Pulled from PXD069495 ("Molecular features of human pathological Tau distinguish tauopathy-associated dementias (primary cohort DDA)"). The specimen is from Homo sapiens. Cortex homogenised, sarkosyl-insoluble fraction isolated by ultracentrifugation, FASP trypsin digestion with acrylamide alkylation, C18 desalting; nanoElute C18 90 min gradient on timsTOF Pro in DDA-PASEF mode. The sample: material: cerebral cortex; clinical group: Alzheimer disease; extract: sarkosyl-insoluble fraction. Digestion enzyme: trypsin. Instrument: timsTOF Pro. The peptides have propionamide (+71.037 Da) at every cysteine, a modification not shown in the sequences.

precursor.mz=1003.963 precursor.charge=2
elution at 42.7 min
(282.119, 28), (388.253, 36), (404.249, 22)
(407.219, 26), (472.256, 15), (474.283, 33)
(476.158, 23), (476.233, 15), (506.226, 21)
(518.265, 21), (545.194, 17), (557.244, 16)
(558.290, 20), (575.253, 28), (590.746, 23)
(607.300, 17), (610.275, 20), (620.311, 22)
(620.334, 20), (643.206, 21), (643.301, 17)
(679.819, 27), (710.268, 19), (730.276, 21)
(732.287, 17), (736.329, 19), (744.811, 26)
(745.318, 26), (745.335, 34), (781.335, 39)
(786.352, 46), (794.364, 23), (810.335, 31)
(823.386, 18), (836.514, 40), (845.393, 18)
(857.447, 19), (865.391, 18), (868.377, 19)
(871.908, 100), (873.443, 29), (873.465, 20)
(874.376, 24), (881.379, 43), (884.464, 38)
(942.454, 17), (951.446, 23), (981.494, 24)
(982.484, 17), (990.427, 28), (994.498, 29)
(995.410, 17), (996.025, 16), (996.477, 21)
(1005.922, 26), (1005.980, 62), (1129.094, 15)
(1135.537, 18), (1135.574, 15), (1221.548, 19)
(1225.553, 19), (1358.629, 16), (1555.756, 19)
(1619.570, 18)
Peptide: TYPGVMHSSCPQEMAAVK
How sure: secure
Molecular formula: C85H135N23O27S3; Intensity explained: 32%; Bonds covered: 9 of 17; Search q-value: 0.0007; Source protein: Acyl-protein thioesterase 2 (LYPLA2, O95372); Location: 204-221; Measured neutral mass: 2005.911 Da; Order not fixed by the main ion series: T1-Y2, G4-V5, S8-C10, P11-E13, V17-K18
Assignments: y4 (388.253), b5 (518.265), internal-PQEMA (557.244), y12 2+ (679.819), y13-H2O 2+ (736.329), b13 2+ (744.811), b13 2+ isotope (745.318), y13 2+ (745.335), b7 (786.352), b14 2+ (810.335), y15 2+ (823.386), y16 2+ (871.908), y8 (873.443), b16 2+ (881.379), y11 (1221.548), y12 (1358.629)